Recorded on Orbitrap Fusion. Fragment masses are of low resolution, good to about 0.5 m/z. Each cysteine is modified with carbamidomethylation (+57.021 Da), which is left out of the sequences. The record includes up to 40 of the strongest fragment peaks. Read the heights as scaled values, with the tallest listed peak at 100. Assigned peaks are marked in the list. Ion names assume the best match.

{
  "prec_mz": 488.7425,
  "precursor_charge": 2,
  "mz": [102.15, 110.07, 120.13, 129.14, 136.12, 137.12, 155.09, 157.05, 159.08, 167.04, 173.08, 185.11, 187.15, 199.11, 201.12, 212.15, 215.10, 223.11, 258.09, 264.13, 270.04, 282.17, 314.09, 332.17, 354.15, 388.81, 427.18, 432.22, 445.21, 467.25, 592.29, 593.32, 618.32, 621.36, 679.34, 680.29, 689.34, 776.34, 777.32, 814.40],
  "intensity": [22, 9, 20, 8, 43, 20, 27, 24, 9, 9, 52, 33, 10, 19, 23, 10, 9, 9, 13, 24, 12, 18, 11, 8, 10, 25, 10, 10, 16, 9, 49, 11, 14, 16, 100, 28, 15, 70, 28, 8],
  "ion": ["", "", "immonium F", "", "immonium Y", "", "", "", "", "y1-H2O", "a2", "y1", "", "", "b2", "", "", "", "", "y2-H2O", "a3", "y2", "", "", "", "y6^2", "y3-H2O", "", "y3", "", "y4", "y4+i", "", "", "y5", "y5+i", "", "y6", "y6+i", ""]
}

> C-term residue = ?
Arginine, R.

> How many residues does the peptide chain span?
It has 8 residues.

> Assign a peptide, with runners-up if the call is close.
AEPSFYPR[Label:13C(6)15N(4)] [near certain, 99%]

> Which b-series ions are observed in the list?
b2.

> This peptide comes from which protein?
Nucleolar protein 11 (NOL11, Q9H8H0), residues 446 to 453.